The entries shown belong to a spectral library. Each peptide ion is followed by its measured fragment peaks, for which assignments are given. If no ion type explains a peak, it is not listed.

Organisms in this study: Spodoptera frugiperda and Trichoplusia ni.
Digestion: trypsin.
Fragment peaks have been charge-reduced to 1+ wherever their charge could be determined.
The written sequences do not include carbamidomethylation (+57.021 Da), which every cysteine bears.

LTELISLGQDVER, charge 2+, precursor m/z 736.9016
BEGIN PEAKS
173.129  20 [int IS-CO]
175.119  47 [y1]
183.113  9 [int IS-H2O]
186.087  7 [int GQ]
187.144  21 [a2]
197.128  47 [b2-H2O]
199.181  9 [int LI-CO]
201.123  25 [int IS]
213.087  9 [int TE-H2O]
215.139  36 [b2]
227.175  8 [int LI]
231.097  17 [int TE]
243.134  14 [int EL]
287.136  6 [y2-NH3]
304.161  28 [y2]
326.171  44 [b3-H2O]
344.182  45 [b3]
403.230  20 [y3]
429.268  11 [a4]
439.256  8 [b4-H2O]
457.266  15 [b4]
703.337  51 [y6]
816.421  21 [y7]
903.452  100 [y8]
1016.536  47 [y9]
1129.623  16 [y10]
1258.669  9 [y11]
END PEAKS
Match confidence: 99%

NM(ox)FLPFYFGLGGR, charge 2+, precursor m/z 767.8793
BEGIN PEAKS
120.081  17 [imm. F]
136.076  3 [imm. Y]
158.092  2 [y1-NH3]
175.119  5 [y1]
198.087  5 [b2-CH4SO]
217.133  4 [int PF-CO]
245.059  8 [b2-NH3]
245.128  5 [int PF]
262.085  77 [b2]
267.114  1 [int M(ox)F-CO]
272.136  2 [y3-NH3]
289.161  3 [y3]
295.110  2 [int M(ox)F]
345.155  13 [b3-CH4SO]
381.158  2 [a3]
391.143  3 [b3-H2O]
392.126  4 [b3-NH3]
408.191  5 [int M(ox)FL]
409.153  33 [b3]
442.241  2 [y5-NH3]
459.268  5 [y5]
522.236  1 [b4]
589.309  2 [y6-NH3]
606.335  6 [y6]
612.283  2 [int PFYFG]
725.363  2 [int PFYFGL]
752.375  2 [y7-NH3]
916.467  5 [y8]
996.492  4 [y9-NH3]
1013.518  100 [y9]
1126.601  14 [y10]
1273.671  17 [y11]
END PEAKS
Match confidence: 99%

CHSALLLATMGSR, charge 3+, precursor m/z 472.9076
BEGIN PEAKS
110.072  54 [imm. H]
157.134  20 [int AL-CO]
158.092  22 [y1-NH3]
173.092  10 [int AT]
175.119  81 [y1]
185.129  13 [int AL]
199.181  19 [int LL-CO]
217.098  27 [y4-NH3++]
225.099  10 [int HS]
227.175  10 [int LL]
245.126  11 [y2-NH3]
298.097  50 [b2]
319.172  72 [y3]
385.129  15 [b3]
438.155  25 [b4-H2O]
450.212  57 [y4]
456.167  36 [b4]
541.254  17 [a5]
551.260  86 [y5]
569.250  100 [b5]
604.286  43 [y6-H2O]
622.298  83 [y6]
654.339  16 [a6]
664.324  17 [b6-H2O]
682.334  97 [b6]
735.383  20 [y7]
795.421  15 [b7]
830.460  46 [y8-H2O]
END PEAKS
Match confidence: 99%

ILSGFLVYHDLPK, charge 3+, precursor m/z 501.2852
BEGIN PEAKS
110.072  12 [imm. H]
120.081  100 [imm. F]
129.102  11 [y1-H2O]
130.086  5 [y1-NH3]
136.076  13 [imm. Y]
145.061  3 [int SG]
147.113  12 [y1]
173.129  8 [int LS-CO]
177.102  7 [int GF-CO]
183.149  4 [int LP-CO]
185.165  6 [int LV-CO]
199.181  66 [a2]
201.123  7 [int LS]
205.097  5 [int GF]
211.144  3 [int LP]
213.160  3 [int LV]
226.155  8 [y2-H2O]
227.176  15 [b2]
233.165  8 [int FL-CO]
244.166  31 [y2]
253.093  14 [int HD]
261.160  6 [int FL]
292.129  50 [int SGF]
301.130  9 [int YH]
318.182  5 [int GFL]
357.249  10 [y3]
366.177  11 [int HDL]
400.199  4 [int VYH]
405.213  13 [int LSGF]
416.156  29 [int YHD]
472.277  11 [y4]
515.225  17 [int VYHD]
529.239  18 [int YHDL]
609.336  17 [y5]
772.398  32 [y6]
871.467  28 [y7]
984.550  15 [y8]
1188.636  4 [y10]
END PEAKS
Match confidence: 99%

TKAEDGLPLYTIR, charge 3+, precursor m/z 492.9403
BEGIN PEAKS
136.076  8 [imm. Y]
158.092  5 [y1-NH3]
175.119  24 [y1]
271.176  7 [y2-NH3]
288.203  100 [y2]
389.250  4 [y3]
552.315  14 [y4]
665.398  8 [y5]
715.361  3 [b7]
762.451  13 [y6]
END PEAKS
Match confidence: 99%

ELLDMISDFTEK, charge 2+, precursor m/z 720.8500
BEGIN PEAKS
120.081  41 [imm. F]
129.102  20 [y1-H2O]
130.086  11 [y1-NH3]
147.113  21 [y1]
173.128  4 [int IS-CO]
183.113  6 [int IS-H2O]
199.181  9 [int LL-CO]
201.124  9 [int IS]
215.139  100 [a2]
217.136  7 [int MI-CO]
219.080  6 [int DM-CO]
225.123  16 [b2-H2O]
227.177  5 [int LL]
229.118  24 [int LD]
243.134  48 [b2]
245.132  3 [int MI]
247.074  8 [int DM]
258.145  12 [y2-H2O]
276.157  10 [y2]
316.151  4 [int ISD]
338.207  16 [b3-H2O]
342.203  3 [int LLD]
350.135  4 [int SDF]
360.158  13 [int LDM]
377.203  20 [y3]
451.183  5 [int SDFT]
453.235  30 [b4-H2O]
506.260  5 [y4-H2O]
524.272  26 [y4]
639.298  12 [y5]
708.319  3 [y6-H2O]
726.330  55 [y6]
839.414  32 [y7]
970.455  23 [y8]
1067.469  3 [y9-H2O]
1085.482  34 [y9]
1198.568  17 [y10]
END PEAKS
Match confidence: 99%